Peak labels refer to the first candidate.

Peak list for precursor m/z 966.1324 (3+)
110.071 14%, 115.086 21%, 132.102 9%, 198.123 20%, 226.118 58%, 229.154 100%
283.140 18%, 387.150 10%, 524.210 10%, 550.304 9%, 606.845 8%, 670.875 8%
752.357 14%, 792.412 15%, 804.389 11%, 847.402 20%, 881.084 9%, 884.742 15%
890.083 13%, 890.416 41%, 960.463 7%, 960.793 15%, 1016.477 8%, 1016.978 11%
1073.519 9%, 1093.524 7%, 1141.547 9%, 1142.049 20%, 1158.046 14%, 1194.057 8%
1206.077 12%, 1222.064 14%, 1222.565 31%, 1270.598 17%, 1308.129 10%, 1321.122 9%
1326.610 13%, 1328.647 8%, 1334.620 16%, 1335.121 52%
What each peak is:
ion	m/z
y1	132.102
y2	229.154
y6	752.357
b2	226.118
b3	283.140
b7	792.412
b10++	550.304
b11++	606.845
b12++	670.875
b17++	1016.477
b19++	1141.547
b22++	1334.620
a2	198.123
precursor-NH3+++	960.463
QEE internal	387.150
HQEE internal	524.210
imm H	110.071
precursor-NH3+++ M+1	960.793
b17++ M+1	1016.978
b19++ M+1	1142.049
Proposed sequence: PQGPQQRPPLLQQC(+57.02)C(+57.02)NELHQEEPL
How sure: 90%
Runners-up: none close
Mods: carbamidomethylation on C14 and carbamidomethylation on C15
Elemental formula: C122H194N38O40S2
Mass error: -0.1 ppm
Intensity explained: 53%
Bonds covered: 11 of 23
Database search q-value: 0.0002
Measured neutral mass: 2895.375 Da
Stretches of unproven order: P1-Q2, P4-R7, P8-L10, Q13-E17, Q20-E22

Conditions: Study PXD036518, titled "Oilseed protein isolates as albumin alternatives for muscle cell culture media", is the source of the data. Conditions of this sample: organism: Brassica napus; material: rapeseed protein isolate; extract: alkaline extraction, acid precipitation, soluble at pH 7.2, ultrafiltration 3 kDa. Enzyme used for proteolysis: trypsin. Fragmentation was carried out by HCD, with Orbitrap Exploris 480 as the instrument.